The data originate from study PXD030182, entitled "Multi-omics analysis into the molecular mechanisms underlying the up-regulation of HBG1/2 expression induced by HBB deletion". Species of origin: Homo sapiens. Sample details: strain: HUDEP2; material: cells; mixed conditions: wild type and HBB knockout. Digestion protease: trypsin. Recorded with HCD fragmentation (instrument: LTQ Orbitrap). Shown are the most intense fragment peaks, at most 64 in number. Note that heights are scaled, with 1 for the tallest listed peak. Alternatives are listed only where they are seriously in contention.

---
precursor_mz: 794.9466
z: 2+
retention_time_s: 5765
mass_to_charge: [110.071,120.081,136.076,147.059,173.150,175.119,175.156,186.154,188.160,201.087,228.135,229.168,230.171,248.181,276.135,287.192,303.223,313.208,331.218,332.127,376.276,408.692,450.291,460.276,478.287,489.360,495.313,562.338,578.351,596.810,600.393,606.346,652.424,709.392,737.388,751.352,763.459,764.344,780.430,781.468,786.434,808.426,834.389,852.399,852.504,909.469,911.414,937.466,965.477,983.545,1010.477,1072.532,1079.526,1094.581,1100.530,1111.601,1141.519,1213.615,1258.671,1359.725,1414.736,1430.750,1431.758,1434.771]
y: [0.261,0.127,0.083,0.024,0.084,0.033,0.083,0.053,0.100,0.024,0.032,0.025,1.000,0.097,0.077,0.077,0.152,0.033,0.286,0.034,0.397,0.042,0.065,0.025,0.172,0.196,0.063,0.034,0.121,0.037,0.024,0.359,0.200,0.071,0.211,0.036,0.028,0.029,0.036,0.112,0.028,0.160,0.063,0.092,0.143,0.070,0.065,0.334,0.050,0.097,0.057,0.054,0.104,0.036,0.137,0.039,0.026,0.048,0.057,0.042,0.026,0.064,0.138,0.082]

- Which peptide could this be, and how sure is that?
  [TMT6plex]-TFQMAEYLK[TMT6plex] (confidence 99%)

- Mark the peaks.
  230.171 = whole tag, 376.276 = y1, 606.346 = b3, 937.466 = b6, 331.218 = b1, 737.388 = b4, 652.424 = y3, 489.360 = y2, 478.287 = b2, 808.426 = b5, 303.223 = a1, 852.504 = y5, 1100.530 = b7, 120.081 = Imm-F, 578.351 = a3, 781.468 = y4, 983.545 = y6, 136.076 = Imm-Y, 276.135 = int. FQ, 709.392 = a4, 909.469 = a6, 450.291 = a2, 1258.671 = y8, 1072.532 = a7, 1213.615 = b8, 1111.601 = y7, 780.430 = a5, 1094.581 = y7-NH3, 332.127 = int. MAE, 786.434 = p-NH3++, 763.459 = y4-H2O, 460.276 = b2-H2O, 201.087 = int. AE

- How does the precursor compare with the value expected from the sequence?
  The calculated value is m/z 794.9441, and the resulting error is +3.1 ppm.

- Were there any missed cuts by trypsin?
  None were missed.

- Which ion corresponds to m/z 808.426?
  m/z 808.426 is due to b5, that is, the first 5 residues (TFQMA), charge 1+.